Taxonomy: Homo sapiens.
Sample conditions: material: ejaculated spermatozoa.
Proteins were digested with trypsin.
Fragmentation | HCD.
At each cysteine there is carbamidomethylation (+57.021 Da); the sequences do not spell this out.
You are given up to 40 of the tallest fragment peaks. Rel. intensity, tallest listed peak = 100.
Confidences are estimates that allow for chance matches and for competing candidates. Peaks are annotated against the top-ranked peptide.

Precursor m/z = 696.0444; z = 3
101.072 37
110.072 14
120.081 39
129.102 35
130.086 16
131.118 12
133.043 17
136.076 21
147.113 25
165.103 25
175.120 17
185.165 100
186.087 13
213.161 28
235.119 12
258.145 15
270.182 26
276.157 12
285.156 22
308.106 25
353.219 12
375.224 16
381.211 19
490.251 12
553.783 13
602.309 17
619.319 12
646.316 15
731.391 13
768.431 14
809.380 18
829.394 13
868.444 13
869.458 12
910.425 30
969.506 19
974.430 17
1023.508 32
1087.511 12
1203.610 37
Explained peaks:
y1 147.113
y2 276.157
y3 375.224
y4 490.251
y6 731.391
y7 868.444
y8 969.506
y9(2+) 553.783
y10 1203.610
y10(2+) 602.309
b2 213.161
y1-18 129.102
y1-17 130.086
y2-18 258.145
b4-17 381.211
a2 185.165
QG internal 186.087
PH internal 235.119
GVL internal 270.182
QGV internal 285.156
imm Q 101.072
imm H 110.072
imm C(cam) 133.043
Peptide matches: {"VIQGVLLCPHTHLQDVEK": "99%"}
Modified residues: only the fixed ones; Theoretical neutral mass: 2085.1041 Da; Matched intensity: 62%; Cleavages seen: 10 of 17; Source protein: Dynein axonemal heavy chain 3 (DNAH3, Q8TD57); Residues: 2281-2298; Order taken from the database: V1-I2, Q3-C8, L13-Q14